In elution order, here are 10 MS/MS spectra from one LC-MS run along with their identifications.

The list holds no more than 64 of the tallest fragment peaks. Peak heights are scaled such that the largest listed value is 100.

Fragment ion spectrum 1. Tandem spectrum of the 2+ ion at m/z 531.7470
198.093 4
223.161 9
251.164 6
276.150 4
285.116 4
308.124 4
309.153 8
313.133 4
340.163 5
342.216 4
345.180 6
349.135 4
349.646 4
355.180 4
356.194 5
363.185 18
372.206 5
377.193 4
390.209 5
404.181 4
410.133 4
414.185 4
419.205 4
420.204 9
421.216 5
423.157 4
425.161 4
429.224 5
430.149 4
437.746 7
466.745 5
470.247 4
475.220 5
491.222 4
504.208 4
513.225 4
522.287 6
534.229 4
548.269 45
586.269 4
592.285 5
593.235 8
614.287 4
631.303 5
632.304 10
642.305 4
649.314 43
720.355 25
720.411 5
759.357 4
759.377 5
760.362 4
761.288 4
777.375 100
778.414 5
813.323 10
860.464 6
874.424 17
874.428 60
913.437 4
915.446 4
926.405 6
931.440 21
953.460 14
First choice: MGPGATAGGSEK
Confidence: 0.99
Peaks accounted for:
m/z 276.150: y2+
m/z 345.180: y3-H2O+
m/z 363.185: y3+
m/z 414.185: b5+
m/z 420.204: y4+
m/z 548.269: y6+
m/z 586.269: b7+
m/z 631.303: y7-H2O+
m/z 649.314: y7+
m/z 720.355: y8+
m/z 759.357: y9-H2O+
m/z 760.362: y9-NH3+
m/z 777.375: y9+
m/z 874.428: y10+
m/z 913.437: y11-H2O+
m/z 931.440: y11+

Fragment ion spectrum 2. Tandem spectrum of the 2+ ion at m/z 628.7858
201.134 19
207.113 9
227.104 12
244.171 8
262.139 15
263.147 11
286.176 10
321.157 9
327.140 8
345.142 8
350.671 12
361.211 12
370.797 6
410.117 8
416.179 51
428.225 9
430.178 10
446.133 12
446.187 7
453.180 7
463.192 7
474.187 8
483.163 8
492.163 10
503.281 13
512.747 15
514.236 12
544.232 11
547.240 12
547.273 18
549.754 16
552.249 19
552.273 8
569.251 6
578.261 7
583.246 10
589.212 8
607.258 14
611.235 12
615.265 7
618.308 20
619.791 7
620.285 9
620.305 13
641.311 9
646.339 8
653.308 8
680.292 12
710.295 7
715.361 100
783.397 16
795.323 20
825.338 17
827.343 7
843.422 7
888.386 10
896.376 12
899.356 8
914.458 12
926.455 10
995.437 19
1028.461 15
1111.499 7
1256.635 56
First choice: TGADEHVDAVDK
Confidence: 0.99
Peaks accounted for:
m/z 262.139: y2+
m/z 345.142: b4+
m/z 361.211: y3+
m/z 446.187: a5+
m/z 474.187: b5+
m/z 514.236: y9++
m/z 547.273: y5+
m/z 549.754: y10++
m/z 569.251: y11-H2O++
m/z 578.261: y11++
m/z 583.246: a6+
m/z 611.235: b6+
m/z 619.791: prec-H2O++
m/z 620.285: prec-NH3++
m/z 646.339: y6+
m/z 783.397: y7+
m/z 825.338: b8+
m/z 896.376: b9+
m/z 995.437: b10+

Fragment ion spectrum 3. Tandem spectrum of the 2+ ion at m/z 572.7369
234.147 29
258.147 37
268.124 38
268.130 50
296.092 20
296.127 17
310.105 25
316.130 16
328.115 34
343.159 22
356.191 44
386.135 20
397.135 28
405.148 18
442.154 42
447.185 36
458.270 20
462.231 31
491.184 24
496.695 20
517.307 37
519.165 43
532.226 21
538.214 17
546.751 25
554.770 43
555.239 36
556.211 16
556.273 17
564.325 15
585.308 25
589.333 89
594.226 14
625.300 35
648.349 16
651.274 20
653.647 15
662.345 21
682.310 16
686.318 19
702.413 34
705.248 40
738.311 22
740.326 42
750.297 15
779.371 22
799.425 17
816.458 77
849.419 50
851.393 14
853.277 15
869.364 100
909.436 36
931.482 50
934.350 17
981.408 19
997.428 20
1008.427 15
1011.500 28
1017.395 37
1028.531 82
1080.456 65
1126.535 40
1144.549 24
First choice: M[Oxidation]QEDYWEK
Confidence: 0.90
Peaks accounted for:
m/z 258.147: y2-H2O+
m/z 405.148: b3+
m/z 462.231: y3+
m/z 625.300: y4+
m/z 740.326: y5+
m/z 869.364: y6+
m/z 997.428: y7+

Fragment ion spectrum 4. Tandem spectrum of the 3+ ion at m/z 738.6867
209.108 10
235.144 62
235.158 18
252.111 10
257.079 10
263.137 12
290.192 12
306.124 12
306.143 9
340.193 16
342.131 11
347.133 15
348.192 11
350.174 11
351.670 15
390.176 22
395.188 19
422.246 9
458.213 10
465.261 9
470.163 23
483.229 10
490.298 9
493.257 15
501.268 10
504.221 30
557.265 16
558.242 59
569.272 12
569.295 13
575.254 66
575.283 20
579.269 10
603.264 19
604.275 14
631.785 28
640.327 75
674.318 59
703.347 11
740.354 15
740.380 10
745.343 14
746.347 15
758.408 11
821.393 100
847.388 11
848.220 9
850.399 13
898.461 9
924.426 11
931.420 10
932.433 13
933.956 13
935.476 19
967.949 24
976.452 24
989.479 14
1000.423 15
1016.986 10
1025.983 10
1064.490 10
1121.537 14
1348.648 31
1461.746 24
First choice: YVSSGDKGAAAGESLFVANHAY
Confidence: 0.90
Peaks accounted for:
m/z 235.144: a2+
m/z 263.137: b2+
m/z 348.192: int(SLF)
m/z 350.174: b3+
m/z 390.176: y3+
m/z 504.221: y4+
m/z 575.254: y5+
m/z 631.785: b14-H2O++
m/z 674.318: y6+
m/z 821.393: y7+
m/z 847.388: b9-H2O+
m/z 924.426: y19-NH3++
m/z 967.949: y20-NH3++
m/z 976.452: y20++
m/z 989.479: b11-H2O+
m/z 1016.986: b21++
m/z 1025.983: y21++
m/z 1064.490: b12+

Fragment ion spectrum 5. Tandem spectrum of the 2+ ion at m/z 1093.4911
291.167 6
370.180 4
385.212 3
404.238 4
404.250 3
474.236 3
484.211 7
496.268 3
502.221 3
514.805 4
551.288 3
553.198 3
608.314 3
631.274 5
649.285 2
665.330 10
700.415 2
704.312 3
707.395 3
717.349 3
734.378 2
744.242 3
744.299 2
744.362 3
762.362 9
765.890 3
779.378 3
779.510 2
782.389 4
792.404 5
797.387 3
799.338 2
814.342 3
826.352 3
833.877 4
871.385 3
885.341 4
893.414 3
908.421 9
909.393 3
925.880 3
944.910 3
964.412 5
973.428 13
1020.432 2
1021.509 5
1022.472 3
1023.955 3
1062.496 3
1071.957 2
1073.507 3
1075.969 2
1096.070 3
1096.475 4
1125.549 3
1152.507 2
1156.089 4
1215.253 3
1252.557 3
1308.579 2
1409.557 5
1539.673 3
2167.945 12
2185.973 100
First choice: EIGSDFLNC[Carbamidomethyl]EIENGGM[Oxidation]LGSK
Confidence: 0.99
Peaks accounted for:
m/z 291.167: y3+
m/z 404.250: y4+
m/z 484.211: b5-H2O+
m/z 502.221: b5+
m/z 551.288: y5+
m/z 608.314: y6+
m/z 631.274: b6-H2O+
m/z 649.285: b6+
m/z 665.330: y7+
m/z 734.378: a7+
m/z 744.362: b7-H2O+
m/z 762.362: b7+
m/z 779.378: y8+
m/z 833.877: y15-H2O++
m/z 908.421: y9+
m/z 1021.509: y10+
m/z 2185.973: prec+

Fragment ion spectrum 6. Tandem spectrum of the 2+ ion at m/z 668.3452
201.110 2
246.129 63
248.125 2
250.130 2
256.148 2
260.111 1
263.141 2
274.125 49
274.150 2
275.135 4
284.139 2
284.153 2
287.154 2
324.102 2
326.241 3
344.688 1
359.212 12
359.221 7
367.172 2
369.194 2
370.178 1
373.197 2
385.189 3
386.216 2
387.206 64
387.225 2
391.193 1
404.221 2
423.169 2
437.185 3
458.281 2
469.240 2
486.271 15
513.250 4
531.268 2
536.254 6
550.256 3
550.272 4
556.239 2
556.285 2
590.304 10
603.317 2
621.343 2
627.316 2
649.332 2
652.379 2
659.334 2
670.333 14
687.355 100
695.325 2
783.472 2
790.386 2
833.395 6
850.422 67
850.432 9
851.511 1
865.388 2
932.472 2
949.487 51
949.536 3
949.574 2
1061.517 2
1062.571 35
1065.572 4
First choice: C[Carbamidomethyl]LIVYPWTQR
Confidence: 0.99
Peaks accounted for:
m/z 246.129: a2+
m/z 263.141: int(VY)
m/z 274.125: b2+
m/z 284.139: int(PW)
m/z 326.241: int(LIV)
m/z 359.212: a3+
m/z 369.194: b3-H2O+
m/z 385.189: int(PWT)
m/z 386.216: y3-H2O+
m/z 387.206: b3+
m/z 404.221: y3+
m/z 458.281: a4+
m/z 486.271: b4+
m/z 590.304: y4+
m/z 621.343: a5+
m/z 649.332: b5+
m/z 659.334: prec-H2O++
m/z 670.333: y5-NH3+
m/z 687.355: y5+
m/z 833.395: y6-NH3+
m/z 850.422: y6+
m/z 932.472: b7+
m/z 949.487: y7+
m/z 1062.571: y8+

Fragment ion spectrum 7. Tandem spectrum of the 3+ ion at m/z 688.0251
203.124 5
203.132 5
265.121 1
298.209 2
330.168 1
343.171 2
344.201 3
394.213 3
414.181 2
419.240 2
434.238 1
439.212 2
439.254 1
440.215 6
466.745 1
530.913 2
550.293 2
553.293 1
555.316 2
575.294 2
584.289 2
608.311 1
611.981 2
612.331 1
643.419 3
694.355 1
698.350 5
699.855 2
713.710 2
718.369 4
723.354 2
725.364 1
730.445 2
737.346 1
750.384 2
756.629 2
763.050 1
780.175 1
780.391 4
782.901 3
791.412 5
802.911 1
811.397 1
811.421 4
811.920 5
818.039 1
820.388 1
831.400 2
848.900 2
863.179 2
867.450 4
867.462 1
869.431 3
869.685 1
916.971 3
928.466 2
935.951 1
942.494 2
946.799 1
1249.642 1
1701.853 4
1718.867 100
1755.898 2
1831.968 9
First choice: MVIPGGIDIHTHLQMPFR
Confidence: 0.90
Peaks accounted for:
m/z 203.124: a2+
m/z 344.201: b3+
m/z 419.240: y3+
m/z 440.215: int(PGGID)
m/z 553.293: int(PGGIDI)
m/z 575.294: y9-NH3++
m/z 782.901: y13++
m/z 791.412: y6+
m/z 802.911: y14-NH3++
m/z 811.421: y14++
m/z 811.920: y14++ M+1
m/z 928.466: y7+
m/z 1701.853: y15-NH3+
m/z 1718.867: y15+
m/z 1831.968: y16+

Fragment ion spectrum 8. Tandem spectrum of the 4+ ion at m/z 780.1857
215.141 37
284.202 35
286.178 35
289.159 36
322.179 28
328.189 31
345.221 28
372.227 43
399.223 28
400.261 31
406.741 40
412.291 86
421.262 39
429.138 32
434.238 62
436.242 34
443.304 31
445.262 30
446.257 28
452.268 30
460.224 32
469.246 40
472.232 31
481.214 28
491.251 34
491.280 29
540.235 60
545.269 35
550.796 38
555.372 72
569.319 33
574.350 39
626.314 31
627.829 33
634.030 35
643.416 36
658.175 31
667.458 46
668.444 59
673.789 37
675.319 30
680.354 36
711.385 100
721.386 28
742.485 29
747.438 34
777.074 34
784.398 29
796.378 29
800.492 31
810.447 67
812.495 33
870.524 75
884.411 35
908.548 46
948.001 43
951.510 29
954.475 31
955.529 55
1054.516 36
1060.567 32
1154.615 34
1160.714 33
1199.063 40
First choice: KGLIAAIC[Carbamidomethyl]AGPTALLAHGIAYGSTVTTHPGAK
Confidence: 0.90
Peaks accounted for:
m/z 286.178: int(TAL)
m/z 372.227: y4+
m/z 412.291: b4+
m/z 491.251: y10-NH3++
m/z 634.030: b20+++
m/z 667.458: b7+
m/z 711.385: y7+
m/z 721.386: y15-H2O++
m/z 810.447: y8+
m/z 955.529: b10+
m/z 1060.567: b22++
m/z 1154.615: b24++

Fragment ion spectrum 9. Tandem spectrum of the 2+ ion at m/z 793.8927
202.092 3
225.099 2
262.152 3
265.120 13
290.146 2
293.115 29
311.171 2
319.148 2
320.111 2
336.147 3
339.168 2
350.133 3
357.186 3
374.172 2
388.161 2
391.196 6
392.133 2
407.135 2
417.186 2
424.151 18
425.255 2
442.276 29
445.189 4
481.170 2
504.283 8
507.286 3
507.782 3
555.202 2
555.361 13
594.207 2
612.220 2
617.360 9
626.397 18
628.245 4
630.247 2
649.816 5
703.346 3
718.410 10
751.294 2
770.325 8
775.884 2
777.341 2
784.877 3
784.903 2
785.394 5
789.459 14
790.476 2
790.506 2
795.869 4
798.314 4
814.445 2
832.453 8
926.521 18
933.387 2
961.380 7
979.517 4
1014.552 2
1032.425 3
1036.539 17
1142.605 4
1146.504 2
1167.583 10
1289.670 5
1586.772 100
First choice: [Gln->pyro-Glu]-QWYEAHYAIPLGR
Confidence: 0.99
Peaks accounted for:
m/z 425.255: y4-NH3+
m/z 442.276: y4+
m/z 555.361: y5+
m/z 626.397: y6+
m/z 770.325: a6+
m/z 784.877: prec-H2O++
m/z 789.459: y7+
m/z 798.314: b6+
m/z 926.521: y8+
m/z 933.387: a7+
m/z 961.380: b7+
m/z 1032.425: b8+
m/z 1289.670: y11+
m/z 1586.772: prec+

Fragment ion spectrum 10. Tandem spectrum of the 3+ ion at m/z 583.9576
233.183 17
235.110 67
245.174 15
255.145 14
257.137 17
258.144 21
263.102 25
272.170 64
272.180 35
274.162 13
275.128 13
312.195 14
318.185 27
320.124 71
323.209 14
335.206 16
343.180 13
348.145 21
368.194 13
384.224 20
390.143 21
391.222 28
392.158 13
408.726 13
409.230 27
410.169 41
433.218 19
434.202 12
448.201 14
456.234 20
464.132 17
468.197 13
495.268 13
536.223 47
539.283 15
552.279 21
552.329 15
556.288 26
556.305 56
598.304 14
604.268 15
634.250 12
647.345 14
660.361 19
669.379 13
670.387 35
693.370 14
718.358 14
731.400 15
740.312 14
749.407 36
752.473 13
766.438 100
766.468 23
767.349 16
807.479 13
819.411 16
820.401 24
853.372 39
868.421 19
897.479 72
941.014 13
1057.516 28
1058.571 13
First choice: LGFDFLC[Carbamidomethyl]MPLFHPR
Confidence: 0.99
Peaks accounted for:
m/z 255.145: y2-NH3+
m/z 272.170: y2+
m/z 318.185: b3+
m/z 320.124: int(GFD)
m/z 391.222: y3-H2O+
m/z 409.230: y3+
m/z 410.169: int(FDF)
m/z 556.305: y4+
m/z 669.379: y5+
m/z 693.370: b6+
m/z 749.407: y6-NH3+
m/z 766.438: y6+
m/z 897.479: y7+
m/z 1057.516: y8+

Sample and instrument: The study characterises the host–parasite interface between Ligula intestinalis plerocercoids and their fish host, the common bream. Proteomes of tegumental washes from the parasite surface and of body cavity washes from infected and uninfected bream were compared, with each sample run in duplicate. Conditions of this sample: extract: PBS wash with protease inhibitors. The protease used was trypsin. Mass spectrometer used: timsTOF Pro.